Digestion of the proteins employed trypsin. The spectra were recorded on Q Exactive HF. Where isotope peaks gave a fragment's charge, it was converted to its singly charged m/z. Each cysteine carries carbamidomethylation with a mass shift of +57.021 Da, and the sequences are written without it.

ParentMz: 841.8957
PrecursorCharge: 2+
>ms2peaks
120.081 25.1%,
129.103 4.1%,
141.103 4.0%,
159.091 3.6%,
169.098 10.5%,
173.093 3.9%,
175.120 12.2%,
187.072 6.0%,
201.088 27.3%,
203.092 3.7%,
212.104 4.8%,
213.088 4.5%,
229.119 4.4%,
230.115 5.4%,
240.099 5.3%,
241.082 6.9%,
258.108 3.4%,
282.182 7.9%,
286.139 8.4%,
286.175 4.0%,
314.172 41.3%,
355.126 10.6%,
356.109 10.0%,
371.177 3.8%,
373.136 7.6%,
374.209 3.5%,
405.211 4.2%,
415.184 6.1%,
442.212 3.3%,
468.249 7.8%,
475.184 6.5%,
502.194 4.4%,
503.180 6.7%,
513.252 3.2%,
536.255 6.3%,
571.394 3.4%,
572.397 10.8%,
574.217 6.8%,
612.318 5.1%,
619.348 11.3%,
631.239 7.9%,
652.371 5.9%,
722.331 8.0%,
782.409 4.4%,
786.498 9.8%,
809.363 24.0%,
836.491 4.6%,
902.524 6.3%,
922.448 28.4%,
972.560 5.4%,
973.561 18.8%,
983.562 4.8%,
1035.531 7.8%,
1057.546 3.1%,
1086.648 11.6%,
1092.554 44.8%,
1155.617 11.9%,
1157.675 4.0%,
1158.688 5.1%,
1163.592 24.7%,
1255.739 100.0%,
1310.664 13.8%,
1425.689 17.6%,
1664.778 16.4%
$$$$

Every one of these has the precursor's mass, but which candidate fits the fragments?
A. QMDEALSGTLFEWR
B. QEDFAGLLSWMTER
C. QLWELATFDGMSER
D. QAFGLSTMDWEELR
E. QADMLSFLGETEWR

Chosen: B (QEDFAGLLSWMTER). b and y ions matched: 1 for A, 13 for B, 1 for C, 1 for D and 1 for E.

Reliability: 99%
Peak assignments: 175.120 y1; 405.211 y3; 536.255 y4; 722.331 y5; 809.363 y6; 922.448 y7; 1035.531 y8; 1092.554 y9; 1163.592 y10; 1310.664 y11; 1425.689 y12; 258.108 b2; 373.136 b3; 240.099 b2-H2O; 241.082 b2-NH3; 355.126 b3-H2O; 356.109 b3-NH3; 502.194 b4-H2O; 503.180 b4-NH3; 574.217 b5-NH3; 631.239 b6-NH3; 230.115 a2; 120.081 immonium F; 159.091 immonium W